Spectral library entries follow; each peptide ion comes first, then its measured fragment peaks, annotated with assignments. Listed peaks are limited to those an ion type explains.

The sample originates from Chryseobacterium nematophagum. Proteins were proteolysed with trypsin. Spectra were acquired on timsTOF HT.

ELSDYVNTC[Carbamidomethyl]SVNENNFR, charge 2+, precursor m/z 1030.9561
2060.90 | 999 precursor / 1931.87 | 17 y16 / 1818.77 | 74 y15 / 1800.75 | 22 y15-H2O / 1616.71 | 23 y13 / 1453.64 | 54 y12 /
1436.63 | 19 y12-NH3 / 1354.58 | 154 y11 / 1336.55 | 28 y11-H2O / 1268.54 | 14 b11 / 1250.53 | 30 b11-H2O / 1240.54 | 53 y10 /
1139.49 | 104 y9 / 1065.41 | 14 b9-NH3 / 1064.43 | 15 b9-H2O / 1022.44 | 122 precursor-NH3++ / 1021.95 | 77 precursor-H2O++ / 979.46 | 85 y8 /
922.41 | 72 b8 / 909.89 | 39 y15++ / 904.41 | 59 b8-H2O / 892.42 | 46 y7 / 821.37 | 66 b7 / 804.33 | 14 b7-NH3 /
803.35 | 28 b7-H2O / 793.36 | 221 y6 / 776.34 | 34 y6-NH3 / 707.33 | 175 b6 / 689.32 | 66 b6-H2O / 679.32 | 53 y5 /
608.26 | 123 b5 / 590.25 | 91 b5-H2O / 580.26 | 40 a5 / 550.27 | 49 y4 / 465.20 | 16 internal SDYV / 445.19 | 37 b4 /
436.23 | 28 y3 / 427.19 | 42 b4-H2O / 322.19 | 16 y2
Certainty: near certain, 99%